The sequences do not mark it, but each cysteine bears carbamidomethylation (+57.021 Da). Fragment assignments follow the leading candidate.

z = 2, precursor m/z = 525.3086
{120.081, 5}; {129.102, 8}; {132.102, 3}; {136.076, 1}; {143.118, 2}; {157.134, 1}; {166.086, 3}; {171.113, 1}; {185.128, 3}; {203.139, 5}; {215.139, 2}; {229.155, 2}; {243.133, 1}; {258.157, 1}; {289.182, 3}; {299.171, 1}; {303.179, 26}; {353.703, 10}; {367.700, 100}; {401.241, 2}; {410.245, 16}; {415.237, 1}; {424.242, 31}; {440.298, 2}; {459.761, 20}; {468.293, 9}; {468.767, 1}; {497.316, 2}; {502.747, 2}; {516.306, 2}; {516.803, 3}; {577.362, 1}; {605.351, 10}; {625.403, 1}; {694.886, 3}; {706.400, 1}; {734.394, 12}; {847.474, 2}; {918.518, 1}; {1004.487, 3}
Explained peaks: 132.10 y1, 203.14 y2, 258.16 b2, 468.29 b4, 605.35 b5, 303.18 b5 2+, 734.39 b6, 367.70 b6 2+, 847.47 b7, 424.24 b7 2+, 918.52 b8, 459.76 b8 2+, 185.13 y2-H2O, 415.24 b7-H2O 2+, 440.30 a4, 706.40 a6, 516.31 precursor-H2O 2+, 215.14 internal EI-CO, 243.13 internal EI
Possible sequences: {"RTPLHEIAL": "99%"}
Modifications: none | Chemical formula: C47H80N14O13 | Error: -0.3 ppm | Intensity explained: 77% | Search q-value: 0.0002 | Protein: ATP-dependent RNA helicase A (DHX9, Q08211) | Residues: 795-803 | Species: Homo sapiens | Measured neutral mass: 1048.603 Da

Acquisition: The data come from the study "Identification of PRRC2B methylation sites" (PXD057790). Sample from Homo sapiens. The sample: strain: HEK 293T; extract: chymotrypsin digest. Digest: chymotrypsin. These are HCD spectra acquired on Q Exactive.